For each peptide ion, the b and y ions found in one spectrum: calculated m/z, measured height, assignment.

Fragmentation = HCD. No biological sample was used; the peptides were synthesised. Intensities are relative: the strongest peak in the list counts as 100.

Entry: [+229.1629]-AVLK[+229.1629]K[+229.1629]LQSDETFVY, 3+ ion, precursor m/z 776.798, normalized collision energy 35
(182.081 78) [y1]  (281.150 57) [y2]
(301.207 39) [b1]  (400.276 35) [b2]
(435.812 9) [b4(2+)]  (513.360 17) [b3]
(614.441 30) [b5(2+)]  (670.983 26) [b6(2+)]
(735.013 30) [b7(2+)]  (778.529 9) [b8(2+)]
(836.042 100) [b9(2+)]  (870.618 4) [b4]
(900.564 74) [b10(2+)]  (951.087 87) [b11(2+)]
(1024.622 30) [b12(2+)]  (1074.156 4) [b13(2+)]

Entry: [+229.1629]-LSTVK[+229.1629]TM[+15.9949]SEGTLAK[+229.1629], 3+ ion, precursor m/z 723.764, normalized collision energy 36
(343.254 91) [b1]  (376.276 95) [y1]
(430.286 32) [b2]  (447.313 77) [y2]
(494.334 55) [b5(2+)]  (531.334 41) [b3]
(544.858 41) [b6(2+)]  (560.397 50) [y3]
(618.375 14) [b7(2+)]  (630.402 45) [b4]
(661.445 23) [y4]  (661.891 5) [b8(2+)]
(718.466 100) [y5]  (726.413 18) [b9(2+)]
(754.923 5) [b10(2+)]  (770.444 9) [y10(2+)]
(805.447 18) [b11(2+)]  (847.509 41) [y6]
(861.989 9) [b12(2+)]  (870.503 14) [y12(2+)]
(897.508 18) [b13(2+)]  (914.018 18) [y13(2+)]
(934.541 55) [y7]  (1081.576 5) [y8]
(1182.624 9) [y9]

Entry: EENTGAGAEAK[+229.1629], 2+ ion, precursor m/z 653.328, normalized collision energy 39
(259.092 13) [b2]  (373.135 8) [b3]
(376.276 39) [y1]  (447.313 62) [y2]
(474.183 2) [b4]  (531.205 2) [b5]
(576.355 54) [y3]  (647.393 28) [y4]
(704.414 100) [y5]  (775.451 34) [y6]
(832.473 53) [y7]  (933.520 13) [y8]
(1047.563 2) [y9]

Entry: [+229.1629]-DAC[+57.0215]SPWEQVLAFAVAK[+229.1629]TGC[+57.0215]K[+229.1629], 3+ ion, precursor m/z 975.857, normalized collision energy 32
(345.197 35) [b1]  (376.276 23) [y1]
(416.234 20) [b2]  (526.320 29) [y5(2+)]
(536.306 11) [y2]  (561.839 39) [y6(2+)]
(576.265 41) [b3]  (593.328 35) [y3]
(611.373 34) [y7(2+)]  (646.892 34) [y8(2+)]
(663.297 100) [b4]  (694.376 63) [y4]
(720.426 32) [y9(2+)]  (755.944 30) [y10(2+)]
(812.486 30) [y11(2+)]  (862.021 16) [y12(2+)]
(926.050 17) [y13(2+)]  (946.429 38) [b6]
(1051.633 39) [y5]  (1075.472 37) [b7]
(1116.598 39) [b16(2+)]  (1122.671 57) [y6]
(1132.137 38) [y16(2+)]  (1167.122 15) [b17(2+)]
(1175.653 20) [y17(2+)]  (1203.530 26) [b8]
(1221.739 29) [y7]  (1291.187 10) [y19(2+)]
(1292.776 32) [y8]  (1302.599 15) [b9]
(1415.683 7) [b10]  (1439.844 26) [y9]
(1486.720 10) [b11]  (1510.882 15) [y10]
(1623.966 10) [y11]

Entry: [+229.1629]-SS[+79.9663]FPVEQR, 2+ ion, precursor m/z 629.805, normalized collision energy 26
(175.119 30) [y1]  (303.178 100) [y2]
(317.202 10) [b1]  (432.220 9) [y3]
(484.201 39) [b2]  (531.289 1) [y4]
(628.341 45) [y5]  (631.269 13) [b3]
(775.410 58) [y6]  (827.390 10) [b5]
(942.408 2) [y7]  (956.433 28) [b6]
(1084.491 6) [b7]

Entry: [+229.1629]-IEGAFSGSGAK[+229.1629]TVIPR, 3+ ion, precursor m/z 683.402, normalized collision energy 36
(175.119 56) [y1]  (272.172 100) [y2]
(293.190 1) [y5(2+)]  (343.254 76) [b1]
(385.256 22) [y3]  (471.819 10) [y6(2+)]
(472.297 52) [b2]  (484.324 11) [y4]
(507.337 7) [y7(2+)]  (529.318 21) [b3]
(535.848 13) [y8(2+)]  (579.364 9) [y9(2+)]
(585.372 16) [y5]  (600.355 51) [b4]
(607.875 13) [y10(2+)]  (651.391 18) [y11(2+)]
(724.925 14) [y12(2+)]  (732.417 22) [b11(2+)]
(747.424 24) [b5]  (760.443 8) [y13(2+)]
(782.940 33) [b12(2+)]  (788.954 36) [y14(2+)]
(832.475 38) [b13(2+)]  (834.456 9) [b6]
(853.475 48) [y15(2+)]  (889.017 25) [b14(2+)]
(891.477 6) [b7]  (937.543 12) [b15(2+)]
(942.630 4) [y6]  (978.509 3) [b8]
(1013.667 2) [y7]  (1035.531 2) [b9]
(1070.688 3) [y8]  (1106.568 2) [b10]
(1157.720 1) [y9]  (1214.742 3) [y10]
(1301.774 2) [y11]

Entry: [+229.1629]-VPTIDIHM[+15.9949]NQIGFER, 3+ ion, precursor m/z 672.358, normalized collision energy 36
(175.119 26) [y1]  (304.162 3) [y2]
(329.239 56) [b1]  (451.230 2) [y3]
(503.300 17) [b7(2+)]  (508.251 21) [y4]
(527.339 15) [b3]  (574.269 10) [y9(2+)]
(576.818 3) [b8(2+)]  (621.336 13) [y5]
(630.811 4) [y10(2+)]  (633.839 3) [b9(2+)]
(640.423 9) [b4]  (697.869 3) [b10(2+)]
(749.394 10) [y6]  (755.450 100) [b5]
(863.437 28) [y7]  (868.534 28) [b6]
(1010.472 9) [y8]  (1147.531 2) [y9]

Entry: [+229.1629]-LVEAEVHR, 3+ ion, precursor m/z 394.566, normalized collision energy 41
(156.593 11) [y2(2+)]  (175.119 68) [y1]
(206.127 2) [y3(2+)]  (312.178 27) [y2]
(343.254 100) [b1]  (411.246 24) [y3]
(442.323 55) [b2]  (540.289 9) [y4]
(571.365 47) [b3]  (611.326 8) [y5]
(642.402 10) [b4]  (740.369 2) [y6]
(771.445 2) [b5]

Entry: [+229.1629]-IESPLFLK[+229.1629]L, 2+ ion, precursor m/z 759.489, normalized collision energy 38
(343.254 80) [b1]  (472.297 100) [b2]
(480.328 1) [y6(2+)]  (489.360 61) [y2]
(559.329 64) [b3]  (602.444 34) [y3]
(656.382 3) [b4]  (693.942 35) [b8(2+)]
(749.512 31) [y4]  (769.466 30) [b5]
(862.596 5) [y5]  (916.534 30) [b6]
(959.649 37) [y6]  (1029.618 17) [b7]
(1046.681 27) [y7]  (1175.724 23) [y8]

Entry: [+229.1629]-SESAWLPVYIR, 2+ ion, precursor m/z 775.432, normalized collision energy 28
(175.119 66) [y1]  (288.203 6) [y2]
(317.202 23) [b1]  (446.245 50) [b2]
(451.266 8) [y3]  (533.277 19) [b3]
(604.314 39) [b4]  (647.388 47) [y5]
(790.393 58) [b5]  (903.477 100) [b6]
(946.551 25) [y7]  (1000.530 4) [b7]
(1017.588 10) [y8]  (1099.599 19) [b8]
(1104.620 32) [y9]  (1233.663 13) [y10]
(1262.662 14) [b9]  (1375.746 12) [b10]

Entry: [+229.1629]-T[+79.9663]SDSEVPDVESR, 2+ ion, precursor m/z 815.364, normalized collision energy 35
(175.119 30) [y1]  (262.151 67) [y2]
(391.194 8) [y3]  (411.184 23) [b1]
(490.262 100) [y4]  (613.243 26) [b3]
(702.342 53) [y6]  (801.410 20) [y7]
(829.318 15) [b5]  (928.386 18) [b6]
(930.453 5) [y8]  (1017.485 54) [y9]
(1132.512 8) [y10]  (1140.466 13) [b8]
(1219.544 26) [y11]  (1368.577 4) [b10]